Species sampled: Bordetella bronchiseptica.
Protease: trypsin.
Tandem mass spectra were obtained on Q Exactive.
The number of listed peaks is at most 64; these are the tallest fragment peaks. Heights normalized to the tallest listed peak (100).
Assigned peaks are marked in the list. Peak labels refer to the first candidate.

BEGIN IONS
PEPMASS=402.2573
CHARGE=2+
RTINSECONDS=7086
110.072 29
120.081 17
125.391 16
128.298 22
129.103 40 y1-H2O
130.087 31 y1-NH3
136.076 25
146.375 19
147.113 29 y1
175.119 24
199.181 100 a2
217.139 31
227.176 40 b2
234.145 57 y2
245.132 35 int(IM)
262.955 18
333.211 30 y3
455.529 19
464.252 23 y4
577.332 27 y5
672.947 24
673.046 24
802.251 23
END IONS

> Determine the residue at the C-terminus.
Lysine, i.e. K.

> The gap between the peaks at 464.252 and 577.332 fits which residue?
The spacing of 113.080 matches leucine or isoleucine (L/I), whose residue mass is 113.084.

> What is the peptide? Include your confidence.
LLIMVSK
Conf.: 99%

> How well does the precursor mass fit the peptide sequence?
Compared with the calculated m/z (402.2566), the error amounts to +1.7 ppm.

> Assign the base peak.
At m/z 199.181: a2, corresponding to the first 2 residues (LL), charge 1+, minus CO.

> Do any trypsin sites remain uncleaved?
No site was missed.

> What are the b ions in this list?
b2.